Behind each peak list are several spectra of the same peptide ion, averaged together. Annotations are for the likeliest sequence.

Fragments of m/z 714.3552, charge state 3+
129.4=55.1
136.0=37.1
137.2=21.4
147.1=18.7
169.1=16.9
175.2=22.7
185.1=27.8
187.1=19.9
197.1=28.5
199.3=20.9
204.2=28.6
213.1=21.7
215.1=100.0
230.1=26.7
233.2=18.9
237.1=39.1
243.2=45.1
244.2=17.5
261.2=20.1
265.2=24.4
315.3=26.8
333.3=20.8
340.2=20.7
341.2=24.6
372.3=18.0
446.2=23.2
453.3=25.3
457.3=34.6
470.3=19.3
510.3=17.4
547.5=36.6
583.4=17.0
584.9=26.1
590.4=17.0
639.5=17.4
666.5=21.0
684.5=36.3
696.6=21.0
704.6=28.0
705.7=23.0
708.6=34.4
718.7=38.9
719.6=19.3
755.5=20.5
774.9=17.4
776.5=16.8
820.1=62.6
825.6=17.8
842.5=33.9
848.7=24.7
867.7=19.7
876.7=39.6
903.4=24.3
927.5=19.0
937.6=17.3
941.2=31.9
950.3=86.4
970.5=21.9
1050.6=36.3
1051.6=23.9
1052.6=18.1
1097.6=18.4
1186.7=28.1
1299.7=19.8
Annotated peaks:
* 147.1 = y(1)
* 187.1 = y(2)-NH3
* 204.2 = y(2)
* 215.1 = a(2)
* 243.2 = b(2)
* 315.3 = y(3)-H2O
* 333.3 = y(3)
* 372.3 = b(3)-H2O
* 446.2 = y(4)
* 547.5 = y(5)
* 584.9 = y(16) 3+ or y(11)-H2O 2+
* 590.4 = b(5)
* 684.5 = y(6)
* 708.6 = p-H2O 3+
* 718.7 = y(13) 2+
* 755.5 = y(7)
* 776.5 = y(14) 2+
* 820.1 = y(15) 2+
* 842.5 = y(8) or b(7)
* 848.7 = b(15) 2+
* 876.7 = y(16) 2+
* 927.5 = a(8)
* 937.6 = b(8)-H2O
* 941.2 = y(17)-H2O 2+
* 950.3 = y(17) 2+
* 970.5 = y(9)
* 1186.7 = y(11)
* 1299.7 = y(12) or b(11)
Likeliest peptide: ELFLSDHLDTQSAHTIEGK
Confidence: firm
Modifications: none | Chemical formula: C93H145N25O33 | Theoretical neutral mass: 2140.0437 Da | Bond coverage: 14 of 18 | Stretches of unproven order: E1-L2, H7-L8, D9-T10, Q11-S12

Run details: Sample organism: Zea mays. Dissociation method: HCD. Low-resolution MS/MS; allow 0.5 m/z on fragment masses.